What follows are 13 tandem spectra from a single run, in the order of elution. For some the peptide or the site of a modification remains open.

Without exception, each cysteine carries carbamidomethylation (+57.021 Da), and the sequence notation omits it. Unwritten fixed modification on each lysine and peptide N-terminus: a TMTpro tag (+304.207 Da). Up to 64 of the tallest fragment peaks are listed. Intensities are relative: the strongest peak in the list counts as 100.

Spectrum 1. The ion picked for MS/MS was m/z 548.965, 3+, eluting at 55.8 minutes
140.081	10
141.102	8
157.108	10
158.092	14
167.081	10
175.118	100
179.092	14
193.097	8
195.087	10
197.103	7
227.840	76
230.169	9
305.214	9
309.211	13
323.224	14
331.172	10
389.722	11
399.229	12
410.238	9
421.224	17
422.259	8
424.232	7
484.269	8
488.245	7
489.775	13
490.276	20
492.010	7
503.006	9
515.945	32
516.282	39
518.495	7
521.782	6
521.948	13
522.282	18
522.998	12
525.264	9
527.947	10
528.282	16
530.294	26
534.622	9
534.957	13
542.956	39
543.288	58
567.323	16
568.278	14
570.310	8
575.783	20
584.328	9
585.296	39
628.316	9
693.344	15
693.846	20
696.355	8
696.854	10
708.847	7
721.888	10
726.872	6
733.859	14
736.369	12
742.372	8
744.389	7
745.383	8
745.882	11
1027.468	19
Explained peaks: 175.118 -> y1 +R, 488.245 -> y4 +PSE, 585.296 -> y5 +P, 1027.468 -> y9, 309.211 -> b2++ +RR, 422.259 -> b4++ +PE, 530.294 -> b6++ +SE, 157.108 -> y1-H2O, 158.092 -> y1-NH3, 521.782 -> b6-NH3++, 570.310 -> b7-NH3++, 726.872 -> b10-NH3++, 542.956 -> precursor-NH3+++, 305.214 -> intact tag, 522.282 -> b6-NH3++ isotope, 543.288 -> precursor-NH3+++ isotope
Match: RRPESEPPSER with an M+1 precursor [very strong, 99%]
Calculated mass: 1642.8712 Da; Share of listed intensity explained: 37%; Bonds covered: 5 of 10

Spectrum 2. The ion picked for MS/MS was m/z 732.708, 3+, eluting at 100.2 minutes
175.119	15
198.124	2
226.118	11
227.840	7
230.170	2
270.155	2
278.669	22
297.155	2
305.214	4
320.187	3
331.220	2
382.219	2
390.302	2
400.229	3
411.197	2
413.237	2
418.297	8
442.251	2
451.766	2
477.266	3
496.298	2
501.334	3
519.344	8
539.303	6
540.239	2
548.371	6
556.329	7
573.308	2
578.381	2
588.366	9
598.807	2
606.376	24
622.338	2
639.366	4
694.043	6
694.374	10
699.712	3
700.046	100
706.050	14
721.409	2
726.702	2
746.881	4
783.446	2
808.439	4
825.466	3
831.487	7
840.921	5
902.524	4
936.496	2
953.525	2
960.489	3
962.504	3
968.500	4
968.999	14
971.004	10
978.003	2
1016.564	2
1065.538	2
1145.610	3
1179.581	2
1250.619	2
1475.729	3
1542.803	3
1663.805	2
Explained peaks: 175.119 -> y1 +R, 331.220 -> y2 +R, 556.329 -> y4 +PQ, 278.669 -> y4++, 418.297 -> b1 +I, 519.344 -> b2 +T, 606.376 -> b3 +S, 831.487 -> b5 +PQ, 902.524 -> b6 +A, 1016.564 -> b7 +N, 1145.610 -> b8 +E, 442.251 -> y3-NH3, 539.303 -> y4-NH3, 270.155 -> y4-NH3++, 639.366 -> y5-H3PO4, 320.187 -> y5-H3PO4++, 825.466 -> y7-H3PO4, 413.237 -> y7-H3PO4++, 953.525 -> y8-H3PO4, 477.266 -> y8-H3PO4++, 598.807 -> y10-H3PO4++, 746.881 -> y13-H3PO4++, 840.921 -> y15-H3PO4++, 501.334 -> b2-H2O, 588.366 -> b3-H2O, 1542.803 -> b12-H3PO4, 962.504 -> b15-H3PO4++, 390.302 -> a1, 578.381 -> a3, 700.046 -> precursor-H3PO4+++, 726.702 -> precursor-H2O+++, 198.124 -> internal PQ-CO, 226.118 -> internal PQ, 297.155 -> internal PQA, 382.219 -> internal PQR, 411.197 -> internal PQAN, 540.239 -> internal PQANE, 305.214 -> intact tag
Match: ITSPQANEQSVT(ph)PQRR [very strong, 98%]
Calculated mass: 2195.1020 Da; Share of listed intensity explained: 72%; Bonds covered: 10 of 15

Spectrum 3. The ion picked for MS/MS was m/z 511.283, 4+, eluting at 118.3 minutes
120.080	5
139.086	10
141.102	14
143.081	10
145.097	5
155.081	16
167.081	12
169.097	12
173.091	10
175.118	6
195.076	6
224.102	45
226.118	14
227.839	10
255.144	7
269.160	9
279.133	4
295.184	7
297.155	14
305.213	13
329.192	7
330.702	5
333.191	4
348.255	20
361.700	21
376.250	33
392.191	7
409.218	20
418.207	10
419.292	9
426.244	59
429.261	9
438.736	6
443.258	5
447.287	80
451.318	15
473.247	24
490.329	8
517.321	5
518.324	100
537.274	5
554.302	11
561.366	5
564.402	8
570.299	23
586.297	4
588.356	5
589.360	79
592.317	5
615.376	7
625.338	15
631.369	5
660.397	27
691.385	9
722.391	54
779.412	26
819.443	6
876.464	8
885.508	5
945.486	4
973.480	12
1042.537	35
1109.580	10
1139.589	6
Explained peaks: 175.118 -> y1 +R, 329.192 -> y3 +GP, 426.244 -> y4 +P, 554.302 -> y5 +Q, 625.338 -> y6 +A, 722.391 -> y7 +P, 361.700 -> y7++, 779.412 -> y8 +G, 876.464 -> y9 +P, 438.736 -> y9++, 945.486 -> y10 +S(-h2o), 473.247 -> y10++, 1042.537 -> y11 +P, 1139.589 -> y12 +P, 570.299 -> y12++, 376.250 -> b1 +A, 447.287 -> b2 +A, 518.324 -> b3 +A, 589.360 -> b4 +A, 660.397 -> b5 +A, 255.144 -> y2-NH3, 409.218 -> y4-NH3, 537.274 -> y5-NH3, 885.508 -> b8-H2O, 348.255 -> a1, 419.292 -> a2, 490.329 -> a3, 561.366 -> a4, 139.086 -> internal PS(-h2o)-CO, 141.102 -> internal AP-CO, 143.081 -> internal AA, 145.097 -> internal AT-CO, 155.081 -> internal PG, 167.081 -> internal PS(-h2o), 169.097 -> internal AP, 173.091 -> internal AT, 224.102 -> internal S(-h2o)PG, 226.118 -> internal QP, 297.155 -> internal PAQ, 418.207 -> internal PPS(-h2o)PG, 305.213 -> intact tag
Match: AAAAAATAPPS(-h2o)PGPAQPGPR [strong, 90%]
Calculated mass: 2041.1030 Da; Share of listed intensity explained: 85%; Bonds covered: 16 of 19

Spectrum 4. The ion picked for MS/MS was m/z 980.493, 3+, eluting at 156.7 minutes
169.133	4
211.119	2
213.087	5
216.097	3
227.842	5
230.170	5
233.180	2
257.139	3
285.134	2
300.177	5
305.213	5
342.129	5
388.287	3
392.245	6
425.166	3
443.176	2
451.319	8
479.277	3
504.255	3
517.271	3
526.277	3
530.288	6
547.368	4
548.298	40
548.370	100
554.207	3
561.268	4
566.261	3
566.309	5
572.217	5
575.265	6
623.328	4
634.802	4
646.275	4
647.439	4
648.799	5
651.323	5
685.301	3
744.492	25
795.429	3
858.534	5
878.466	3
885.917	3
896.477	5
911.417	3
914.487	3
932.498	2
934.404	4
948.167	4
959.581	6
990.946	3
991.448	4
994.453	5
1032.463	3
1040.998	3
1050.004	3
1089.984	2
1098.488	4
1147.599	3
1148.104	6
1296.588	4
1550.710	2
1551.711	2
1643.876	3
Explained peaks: 451.319 -> y1 +K, 548.370 -> y2 +P, 647.439 -> y3 +V, 744.492 -> y4 +P, 858.534 -> y5 +N, 959.581 -> y6 +T, 1643.876 -> y12, 1147.599 -> y18++, 392.245 -> b1 +S, 479.277 -> b2 +S, 646.275 -> b3 +S(ph), 911.417 -> b6 +PPA, 575.265 -> b8++ +TH, 1296.588 -> b9 +F, 648.799 -> b9++, 934.404 -> b14++, 990.946 -> b15++ +I, 1098.488 -> b17++ +TN, 548.298 -> b3-H3PO4, 914.487 -> b7-H3PO4, 994.453 -> b7-H2O, 526.277 -> b8-H3PO4++, 566.261 -> b8-H2O++, 1032.463 -> b16-H2O++, 1089.984 -> b17-NH3++, 213.087 -> internal PD, 216.097 -> internal TN, 257.139 -> internal HF-CO, 285.134 -> internal HF, 342.129 -> internal PDE, 443.176 -> internal PDET, 504.255 -> internal PPATH, 572.217 -> internal PDETE, 651.323 -> internal PPATHF, 685.301 -> internal PDETEI, 305.213 -> intact tag, 991.448 -> b15++ isotope, 1148.104 -> y18++ isotope
Match: SSS(ph)PPATHFPDETEITNPVPK [very strong, 98%]
Calculated mass: 2938.4611 Da; Share of listed intensity explained: 77%; Bonds covered: 13 of 20

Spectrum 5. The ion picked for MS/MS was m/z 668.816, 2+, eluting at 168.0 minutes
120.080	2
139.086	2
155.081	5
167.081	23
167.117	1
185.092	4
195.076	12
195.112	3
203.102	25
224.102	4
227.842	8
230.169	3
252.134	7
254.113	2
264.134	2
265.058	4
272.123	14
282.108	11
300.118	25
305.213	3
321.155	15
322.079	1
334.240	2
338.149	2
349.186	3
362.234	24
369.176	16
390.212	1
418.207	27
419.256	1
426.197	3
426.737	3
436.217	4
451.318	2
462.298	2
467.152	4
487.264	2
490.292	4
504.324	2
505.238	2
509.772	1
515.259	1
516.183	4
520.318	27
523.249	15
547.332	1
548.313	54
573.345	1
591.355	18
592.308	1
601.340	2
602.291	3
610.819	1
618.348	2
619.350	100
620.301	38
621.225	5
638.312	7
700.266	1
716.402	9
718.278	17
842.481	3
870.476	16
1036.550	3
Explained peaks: 467.152 -> y4, 621.225 -> y6 +PG, 718.278 -> y7 +P, 362.234 -> b1 +G, 548.313 -> b2 +W, 619.350 -> b3 +A, 716.402 -> b4 +P, 870.476 -> b6 +PG, 185.092 -> y2-H3PO4, 265.058 -> y2-H2O, 272.123 -> y3-H3PO4, 369.176 -> y4-H3PO4, 426.197 -> y5-H3PO4, 523.249 -> y6-H3PO4, 620.301 -> y7-H3PO4, 700.266 -> y7-H2O, 601.340 -> b3-H2O, 1036.550 -> b8-H2O, 334.240 -> a1, 520.318 -> a2, 591.355 -> a3, 842.481 -> a6, 155.081 -> internal PG, 167.117 -> internal PP-CO, 195.112 -> internal PP, 252.134 -> internal PPG, 349.186 -> internal PPGP, 436.217 -> internal PPGPS, 305.213 -> intact tag
Match: GWAPPGPSPS(ph) [strong, 90%]; or GWAPPGPS(ph)PS [very weak, 10%]
The doubt is over which residue is modified.
Calculated mass: 1335.6185 Da; Share of listed intensity explained: 66%; Bonds covered: 5 of 9

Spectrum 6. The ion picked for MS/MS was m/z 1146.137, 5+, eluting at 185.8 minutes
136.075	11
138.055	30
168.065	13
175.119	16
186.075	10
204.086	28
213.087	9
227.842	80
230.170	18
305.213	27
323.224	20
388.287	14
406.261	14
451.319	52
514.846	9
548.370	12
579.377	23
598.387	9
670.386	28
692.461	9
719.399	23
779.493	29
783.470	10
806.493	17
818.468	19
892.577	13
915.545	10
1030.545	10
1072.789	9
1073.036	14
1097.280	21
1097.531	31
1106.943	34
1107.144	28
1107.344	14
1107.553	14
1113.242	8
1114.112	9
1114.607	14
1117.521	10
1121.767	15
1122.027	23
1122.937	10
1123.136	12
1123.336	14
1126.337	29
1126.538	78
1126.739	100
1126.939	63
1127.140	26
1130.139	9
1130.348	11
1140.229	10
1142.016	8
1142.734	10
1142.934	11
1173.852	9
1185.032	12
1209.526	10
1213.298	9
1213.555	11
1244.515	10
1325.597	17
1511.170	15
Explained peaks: 451.319 -> y1 +K, 579.377 -> y2 +Q, 692.461 -> y3 +L, 779.493 -> y4 +S, 892.577 -> y5 +L, 406.261 -> b1 +T, 719.399 -> b4 +QGQ, 818.468 -> b5 +V, 1030.545 -> b7 +PD, 1117.521 -> b17++, 305.213 -> intact tag
Match: TQGQVPDSLTDDREEEENWDQQDGS(ph)HFS(ph)DQSDKFLLSLQK with an M+2 precursor [very weak, 20%]; or TQGQVPDSLTDDREEEENWDQQDGS(ph)HFSDQS(ph)DKFLLSLQK with an M+2 precursor [very weak, 20%]; or TQGQVPDSLTDDREEEENWDQQDGSHFS(ph)DQS(ph)DKFLLSLQK with an M+2 precursor [very weak, 15%]; or TQGQVPDSLTDDREEEEN(deam)WDQQDGS(ph)HFS(ph)DQSDKFLLSLQK with an M+1 precursor [very weak, 10%]

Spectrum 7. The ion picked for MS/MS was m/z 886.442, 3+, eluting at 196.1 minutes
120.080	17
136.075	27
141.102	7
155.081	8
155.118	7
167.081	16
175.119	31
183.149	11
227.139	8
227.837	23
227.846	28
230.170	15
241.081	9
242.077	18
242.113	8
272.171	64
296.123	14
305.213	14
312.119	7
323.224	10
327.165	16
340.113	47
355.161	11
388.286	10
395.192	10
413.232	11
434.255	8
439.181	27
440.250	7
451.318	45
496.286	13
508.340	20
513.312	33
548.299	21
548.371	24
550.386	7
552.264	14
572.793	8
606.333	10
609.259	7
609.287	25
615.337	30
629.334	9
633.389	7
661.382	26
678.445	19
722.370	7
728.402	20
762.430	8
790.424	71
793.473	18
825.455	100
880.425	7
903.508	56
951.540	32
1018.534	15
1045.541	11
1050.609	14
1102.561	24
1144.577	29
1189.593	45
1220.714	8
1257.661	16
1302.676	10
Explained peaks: 175.119 -> y1 +R, 513.312 -> y4 +PLQ, 728.402 -> y7 +GSA, 825.455 -> y8 +P, 413.232 -> y8++, 1045.541 -> y10 +GY, 1102.561 -> y11 +G, 1189.593 -> y12 +S, 1302.676 -> y13 +L, 434.255 -> b1 +E, 548.299 -> b2 +N, 661.382 -> b3 +L, 790.424 -> b4 +E, 903.508 -> b5 +L, 1018.534 -> b6 +N(deam), 496.286 -> y4-NH3, 1144.577 -> b8-H3PO4, 1257.661 -> b9-H3PO4, 633.389 -> a3, 762.430 -> a4, 155.081 -> internal PG, 242.113 -> internal PGS, 136.075 -> imm(Y), 305.213 -> intact tag
Match: ENLELN(deam)GS(ph)ILSGGYPGSAPLQR [strong, 90%]
Calculated mass: 2656.3070 Da; Share of listed intensity explained: 47%; Bonds covered: 14 of 21

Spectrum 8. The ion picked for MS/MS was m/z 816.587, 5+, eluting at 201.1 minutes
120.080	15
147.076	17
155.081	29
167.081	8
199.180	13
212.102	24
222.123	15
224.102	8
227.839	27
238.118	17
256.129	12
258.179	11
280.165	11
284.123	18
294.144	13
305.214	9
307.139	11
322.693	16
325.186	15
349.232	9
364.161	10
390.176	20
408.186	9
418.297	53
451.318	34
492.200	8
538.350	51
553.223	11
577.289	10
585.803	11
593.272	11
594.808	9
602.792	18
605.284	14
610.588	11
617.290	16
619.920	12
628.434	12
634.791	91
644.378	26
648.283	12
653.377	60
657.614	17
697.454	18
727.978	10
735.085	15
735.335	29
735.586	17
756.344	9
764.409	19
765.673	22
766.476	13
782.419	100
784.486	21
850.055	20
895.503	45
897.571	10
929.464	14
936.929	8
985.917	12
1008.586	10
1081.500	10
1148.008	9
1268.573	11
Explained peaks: 451.318 -> y1 +K, 538.350 -> y2 +S, 653.377 -> y3 +D, 782.419 -> y4 +E, 895.503 -> y5 +I, 1008.586 -> y6 +L, 593.272 -> b7++, 619.920 -> b12+++, 985.917 -> b13++ +L, 657.614 -> b13+++, 727.978 -> b15+++ +PN, 1148.008 -> b16++ +I, 765.673 -> b16+++, 850.055 -> b19+++ +PGV, 764.409 -> y4-H2O, 644.378 -> b3-H3PO4, 322.693 -> b3-H3PO4++, 1268.573 -> b8-H3PO4, 634.791 -> b8-H3PO4++, 936.929 -> b13-H3PO4++, 155.081 -> internal PG, 212.102 -> internal PN, 238.118 -> internal PGT-H2O, 256.129 -> internal PGT, 325.186 -> internal LPN, 492.200 -> internal PPCH, 605.284 -> internal PPCHL, 305.214 -> intact tag
Match: RNS(ph)PM(ox)AQT(ph)PPCHLPNIPGVTS(ph)PGTLIEDSK [moderate, 70%]; or RNS(ph)PM(ox)AQT(ph)PPCHLPNIPGVT(ph)SPGTLIEDSK [very weak, 10%]; or RNS(ph)PM(ox)AQT(ph)PPCHLPNIPGVTSPGT(ph)LIEDSK [very weak, 5%]
The doubt is over which residue is modified.

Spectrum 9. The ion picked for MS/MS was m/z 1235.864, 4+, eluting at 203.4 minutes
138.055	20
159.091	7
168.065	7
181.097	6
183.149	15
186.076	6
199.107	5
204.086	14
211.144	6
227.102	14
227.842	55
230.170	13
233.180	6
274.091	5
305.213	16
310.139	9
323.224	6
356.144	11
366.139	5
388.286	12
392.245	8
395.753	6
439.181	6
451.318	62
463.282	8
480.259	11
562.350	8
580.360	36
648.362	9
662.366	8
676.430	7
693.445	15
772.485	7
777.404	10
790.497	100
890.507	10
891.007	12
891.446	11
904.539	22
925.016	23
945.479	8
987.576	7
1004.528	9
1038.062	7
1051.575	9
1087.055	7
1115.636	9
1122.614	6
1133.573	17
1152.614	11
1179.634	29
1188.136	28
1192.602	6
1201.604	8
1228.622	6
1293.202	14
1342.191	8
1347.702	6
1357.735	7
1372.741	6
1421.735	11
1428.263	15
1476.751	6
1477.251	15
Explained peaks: 451.318 -> y1 +K, 580.360 -> y2 +E, 693.445 -> y3 +L, 790.497 -> y4 +P, 395.753 -> y4++, 904.539 -> y5 +N, 1051.575 -> y6 +M(ox), 1122.614 -> y7 +A, 1179.634 -> y8 +G, 1421.735 -> y10 +NQ, 945.479 -> y14++, 392.245 -> b1 +S, 463.282 -> b2 +A, 648.362 -> b4 +GQ, 777.404 -> b5 +E, 891.446 -> b6 +N, 1004.528 -> b7 +L, 1133.573 -> b8 +E, 1347.702 -> b10 +TL, 890.507 -> b11++ +K, 1087.055 -> b14++ +S(ph)PE, 1201.604 -> b16++ +TQ, 1342.191 -> b19++ +APL, 562.350 -> y2-H2O, 772.485 -> y4-H2O, 987.576 -> y6-CH4SO, 1115.636 -> y8-CH4SO, 1357.735 -> y10-CH4SO, 925.016 -> b12-H3PO4++, 1038.062 -> b14-H3PO4++, 1152.614 -> b16-H3PO4++, 1192.602 -> b16-H2O++, 1188.136 -> b17-H3PO4++, 1293.202 -> b19-H3PO4++, 1476.751 -> b21-H3PO4++, 183.149 -> internal PL-CO, 199.107 -> internal PE-CO, 211.144 -> internal PL, 227.102 -> internal PE, 356.144 -> internal PEE, 159.091 -> imm(W), 305.213 -> intact tag, 891.007 -> b11++ isotope, 1477.251 -> b21-H3PO4++ isotope
Match: SAGQENLETLKS(ph)PETQAPLWT(ph)PEEINQGAM(ox)NPLEK with an M+1 precursor [very strong, 98%]
Calculated mass: 4938.4221 Da; Share of listed intensity explained: 74%; Bonds covered: 22 of 34

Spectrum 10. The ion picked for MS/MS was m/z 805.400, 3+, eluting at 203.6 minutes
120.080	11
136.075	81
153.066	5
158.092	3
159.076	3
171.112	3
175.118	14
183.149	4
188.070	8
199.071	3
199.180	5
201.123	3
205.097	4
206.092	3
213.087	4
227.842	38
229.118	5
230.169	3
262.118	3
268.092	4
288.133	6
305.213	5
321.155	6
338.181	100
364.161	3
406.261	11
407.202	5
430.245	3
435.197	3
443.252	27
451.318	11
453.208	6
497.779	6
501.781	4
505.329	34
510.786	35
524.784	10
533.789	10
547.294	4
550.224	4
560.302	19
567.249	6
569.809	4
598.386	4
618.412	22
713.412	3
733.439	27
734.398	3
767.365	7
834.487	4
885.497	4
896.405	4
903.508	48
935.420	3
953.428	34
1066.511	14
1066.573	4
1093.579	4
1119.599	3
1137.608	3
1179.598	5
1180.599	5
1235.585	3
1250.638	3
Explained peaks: 175.118 -> y1 +R, 338.181 -> y2 +Y, 453.208 -> y3 +N(deam), 567.249 -> y4 +N, 767.365 -> y6 +TV, 896.405 -> y7 +E, 953.428 -> y8 +G, 1066.511 -> y9 +I, 1179.598 -> y10 +L, 1250.638 -> y11 +A, 406.261 -> b1 +T, 505.329 -> b2 +V, 618.412 -> b3 +L, 733.439 -> b4 +D, 834.487 -> b5 +T, 1235.585 -> b8 +S(ph)YA, 158.092 -> y1-NH3, 321.155 -> y2-NH3, 435.197 -> y3-H2O, 550.224 -> y4-NH3, 935.420 -> y8-H2O, 903.508 -> b6-H3PO4, 1066.573 -> b7-H3PO4, 1137.608 -> b8-H3PO4, 171.112 -> internal IG, 201.123 -> internal TV, 229.118 -> internal LD, 136.075 -> imm(Y), 305.213 -> intact tag, 1180.599 -> y10 isotope
Match: TVLDTS(ph)YALIGETVNN(deam)YR [strong, 90%]
Calculated mass: 2413.1739 Da; Share of listed intensity explained: 64%; Bonds covered: 15 of 17

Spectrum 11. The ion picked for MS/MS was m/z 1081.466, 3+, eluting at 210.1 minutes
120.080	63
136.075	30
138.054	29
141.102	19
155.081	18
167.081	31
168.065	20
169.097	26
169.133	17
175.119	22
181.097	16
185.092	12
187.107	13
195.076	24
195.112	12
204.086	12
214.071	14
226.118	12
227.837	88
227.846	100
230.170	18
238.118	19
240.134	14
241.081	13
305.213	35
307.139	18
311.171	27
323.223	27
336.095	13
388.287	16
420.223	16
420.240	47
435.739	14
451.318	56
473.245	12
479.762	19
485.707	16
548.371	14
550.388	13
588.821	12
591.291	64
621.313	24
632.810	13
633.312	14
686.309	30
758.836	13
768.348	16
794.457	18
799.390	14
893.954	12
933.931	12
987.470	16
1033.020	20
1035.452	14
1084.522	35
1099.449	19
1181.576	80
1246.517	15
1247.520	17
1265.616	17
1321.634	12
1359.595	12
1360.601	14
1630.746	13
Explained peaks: 175.119 -> y1 +R, 686.309 -> y6, 799.390 -> y7 +L, 987.470 -> y9 +ST, 1084.522 -> y10 +P, 1181.576 -> y11 +P, 591.291 -> y11++, 758.836 -> y14++ +PGT(ph), 420.240 -> b1 +N(deam), 632.810 -> y12-H3PO4++, 1321.634 -> y13-H3PO4, 336.095 -> internal PGT(ph), 120.080 -> imm(F), 136.075 -> imm(Y), 305.213 -> intact tag, 633.312 -> y12-H3PO4++ isotope
Match: N(deam)S(ph)NM(ox)SDEFISLSPGT(ph)PPSTLSSSSYR [strong, 85%]
Calculated mass: 3241.3736 Da; Share of listed intensity explained: 33%; Bonds covered: 8 of 25

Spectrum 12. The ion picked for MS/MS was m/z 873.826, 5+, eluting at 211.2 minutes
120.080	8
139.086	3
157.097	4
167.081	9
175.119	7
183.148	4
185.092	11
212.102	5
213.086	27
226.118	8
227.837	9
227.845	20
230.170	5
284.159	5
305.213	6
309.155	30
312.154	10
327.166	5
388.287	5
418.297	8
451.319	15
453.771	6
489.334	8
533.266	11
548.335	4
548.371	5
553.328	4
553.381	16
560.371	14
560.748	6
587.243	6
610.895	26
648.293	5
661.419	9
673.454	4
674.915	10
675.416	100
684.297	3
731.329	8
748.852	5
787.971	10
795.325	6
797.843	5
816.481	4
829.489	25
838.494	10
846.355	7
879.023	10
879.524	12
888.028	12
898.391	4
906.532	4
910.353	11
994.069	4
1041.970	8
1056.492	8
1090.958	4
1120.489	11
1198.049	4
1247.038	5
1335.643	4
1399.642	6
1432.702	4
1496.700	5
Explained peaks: 175.119 -> y1 +R, 533.266 -> y4 +TQE, 648.293 -> y5 +D, 795.325 -> y6 +M(ox), 910.353 -> y7 +D, 1120.489 -> y9 +PI, 560.748 -> y9++, 797.843 -> y13++, 418.297 -> b1 +L, 489.334 -> b2 +A, 560.371 -> b3 +A, 673.454 -> b4 +L, 553.381 -> b5++ +K, 610.895 -> b6++ +D, 675.416 -> b7++ +E, 787.971 -> b9++ +PQ, 838.494 -> b10++ +T, 888.028 -> b11++ +V, 994.069 -> b13++ +PD, 731.329 -> y6-CH4SO, 846.355 -> y7-CH4SO, 1056.492 -> y9-CH4SO, 1399.642 -> y12-H3PO4, 1496.700 -> y13-H3PO4, 748.852 -> y13-H3PO4++, 1090.958 -> y19-H3PO4++, 829.489 -> b10-H2O++, 879.023 -> b11-H2O++, 157.097 -> internal PS-CO, 167.081 -> internal PS-H2O, 185.092 -> internal PS, 213.086 -> internal PD, 226.118 -> internal PQ, 284.159 -> internal VPS, 309.155 -> internal PQT-H2O, 312.154 -> internal VPD, 327.166 -> internal PQT, 548.335 -> internal KD, 661.419 -> internal LKD, 120.080 -> imm(F), 305.213 -> intact tag, 879.524 -> b11-H2O++ isotope
Match: LAALKDEPQTVPDVPSFGES(ph)PPLS(ph)PIDM(ox)DTQER with an M+1 precursor [strong, 90%]; or LAALKDEPQTVPDVPS(ph)FGESPPLS(ph)PIDM(ox)DTQER with an M+1 precursor [very weak, 10%]
The doubt is over which residue is modified.
Calculated mass: 4363.0869 Da; Share of listed intensity explained: 79%; Bonds covered: 18 of 32

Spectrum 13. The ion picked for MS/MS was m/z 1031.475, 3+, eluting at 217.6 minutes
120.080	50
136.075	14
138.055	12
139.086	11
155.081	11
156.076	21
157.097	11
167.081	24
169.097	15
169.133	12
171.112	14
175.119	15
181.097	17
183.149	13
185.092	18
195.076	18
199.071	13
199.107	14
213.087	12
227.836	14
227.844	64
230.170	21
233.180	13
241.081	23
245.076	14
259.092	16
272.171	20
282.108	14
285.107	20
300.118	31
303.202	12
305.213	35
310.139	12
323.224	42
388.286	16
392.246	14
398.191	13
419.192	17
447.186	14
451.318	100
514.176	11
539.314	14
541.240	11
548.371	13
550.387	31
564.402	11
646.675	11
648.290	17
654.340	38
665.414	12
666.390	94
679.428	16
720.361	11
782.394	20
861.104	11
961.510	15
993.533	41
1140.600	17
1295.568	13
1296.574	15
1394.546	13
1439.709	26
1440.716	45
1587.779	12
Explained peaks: 175.119 -> y1 +R, 272.171 -> y2 +P, 666.390 -> y6, 993.533 -> y9 +PTE, 1140.600 -> y10 +F, 1439.709 -> y13 +PSD, 720.361 -> y13++, 392.246 -> b1 +S, 539.314 -> b2 +F, 654.340 -> b3 +D, 782.394 -> b4 +Q, 1295.568 -> b9-H3PO4, 282.108 -> internal PSD-H2O, 300.118 -> internal PSD, 447.186 -> internal FPSD, 120.080 -> imm(F), 305.213 -> intact tag, 1296.574 -> b9-H3PO4 isotope, 1440.716 -> y13 isotope
Match: SFDQDS(ph)DVDIFPSDFPTEPPSLPR [strong, 90%]
Calculated mass: 3091.4024 Da; Share of listed intensity explained: 39%; Bonds covered: 10 of 23

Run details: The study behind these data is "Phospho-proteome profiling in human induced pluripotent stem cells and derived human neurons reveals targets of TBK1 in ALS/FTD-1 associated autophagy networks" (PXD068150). The origin of the sample is Homo sapiens. The peptides come from proteins digested with trypsin. Fragmented using HCD.